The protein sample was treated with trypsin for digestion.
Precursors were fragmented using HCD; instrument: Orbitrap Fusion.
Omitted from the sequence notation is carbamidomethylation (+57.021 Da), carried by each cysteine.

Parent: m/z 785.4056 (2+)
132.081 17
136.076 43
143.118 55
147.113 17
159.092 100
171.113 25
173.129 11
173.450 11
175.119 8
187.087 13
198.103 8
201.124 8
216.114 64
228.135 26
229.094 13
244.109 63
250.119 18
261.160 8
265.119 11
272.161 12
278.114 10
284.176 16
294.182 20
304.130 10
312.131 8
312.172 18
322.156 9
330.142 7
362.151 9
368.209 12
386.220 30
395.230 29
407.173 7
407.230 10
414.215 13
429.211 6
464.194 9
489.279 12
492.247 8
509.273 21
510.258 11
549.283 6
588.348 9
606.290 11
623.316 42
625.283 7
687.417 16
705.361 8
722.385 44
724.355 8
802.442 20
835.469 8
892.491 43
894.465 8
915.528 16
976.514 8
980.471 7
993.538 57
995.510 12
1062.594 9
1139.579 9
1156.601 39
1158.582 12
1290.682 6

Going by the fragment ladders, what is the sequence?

Neutral precursor mass: 1568.797 Da, from m/z 785.4056 at charge 2+.

From a start of water plus a proton (19.018), the y ions read from the C-terminal end:
y1 147.113: +128.095 = K
y2 294.182: +147.069 = F
y3 395.230: +101.048 = T
y4 509.273: +114.043 = N
y5 623.316: +114.043 = N
y6 722.385: +99.069 = V
y7 835.469: +113.084 = L/I
y8 892.491: +57.022 = G
y9 993.538: +101.047 = T
y10 1156.601: +163.063 = Y
From the last y ion to the whole peptide (MH+): 413.20 = a gap, left open

b series | from N-terminus | start H+ (1.007):
b2 171.113: +170.106 = a gap consistent with A + V, or G + L/I
b3 228.135: +57.022 = G
b4 414.215: +186.080 = W

Reading, N- to C-terminus: {170.106}GWYTGLVNNTFK (unresolved stretches are given as masses). I and L are not distinguished.

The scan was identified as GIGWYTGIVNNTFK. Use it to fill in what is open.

170.106 = GI (calculated 170.106)
Total: 1568.799 Da calculated, 1568.797 Da from the precursor.

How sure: secure, 99%
Peaks accounted for:
- 159.092: W immonium
- 216.114: int. GW-CO
- 244.109: int. GW
- 993.538: y9
- 143.118: a2
- 722.385: y6
- 136.076: Y immonium
- 892.491: y8
- 623.316: y5
- 1156.601: y10
- 386.220: a4
- 395.230: y3
- 228.135: b3
- 171.113: b2
- 509.273: y4
- 294.182: y2
- 147.113: y1
- 229.094: int. NN
- 414.215: b4
- 272.161: int. TGI
- 606.290: y5-NH3
- 265.119: int. YT
- 1139.579: y10-NH3
- 835.469: y7
- 492.247: y4-NH3
- 312.131: int. NNT-H2O
- 976.514: y9-NH3
- 705.361: y6-NH3
- 330.142: int. NNT
- 407.173: int. GWY
- 429.211: int. VNNT
Likely co-fragmented peptide: NYNNFLDVVSLNR (2+, m/z 784.40): y1 175.119, b2 278.114, y4 489.279, y5 588.348, y6 687.417, y7 802.442, y8 915.528, y9 1062.594, y11 1290.682